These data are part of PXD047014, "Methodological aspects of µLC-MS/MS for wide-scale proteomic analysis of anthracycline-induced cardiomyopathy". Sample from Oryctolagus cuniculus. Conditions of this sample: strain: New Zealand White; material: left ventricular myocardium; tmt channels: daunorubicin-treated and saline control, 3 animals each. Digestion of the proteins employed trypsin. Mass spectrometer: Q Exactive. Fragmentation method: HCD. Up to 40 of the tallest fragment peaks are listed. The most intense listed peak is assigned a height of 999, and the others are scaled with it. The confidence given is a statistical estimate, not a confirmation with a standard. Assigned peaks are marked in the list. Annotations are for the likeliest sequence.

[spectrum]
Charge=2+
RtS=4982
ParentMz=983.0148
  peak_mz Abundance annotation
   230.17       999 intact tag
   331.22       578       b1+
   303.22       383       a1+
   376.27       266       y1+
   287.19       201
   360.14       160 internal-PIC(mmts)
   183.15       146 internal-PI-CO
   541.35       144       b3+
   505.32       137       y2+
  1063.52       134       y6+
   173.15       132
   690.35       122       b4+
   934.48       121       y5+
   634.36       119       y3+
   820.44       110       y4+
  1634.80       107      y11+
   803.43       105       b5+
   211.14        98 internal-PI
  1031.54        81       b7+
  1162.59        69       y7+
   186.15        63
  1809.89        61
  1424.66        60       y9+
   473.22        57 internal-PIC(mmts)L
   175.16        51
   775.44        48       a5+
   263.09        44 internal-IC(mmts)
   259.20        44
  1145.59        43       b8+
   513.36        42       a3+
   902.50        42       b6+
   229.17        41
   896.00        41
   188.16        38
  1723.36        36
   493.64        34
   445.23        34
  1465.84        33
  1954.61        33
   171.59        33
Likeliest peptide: (tmt)-TPIC(mmts)LVENWEEK(tmt), probability 99%
Molecular formula: C82[13C]8H143N17[15N]2O25S2
Calculated mass: 1964.0153 Da
Precursor mass error: -0.1 ppm
Bonds covered: 10 of 11
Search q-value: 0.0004
Order not shown by the fragments: P2-I3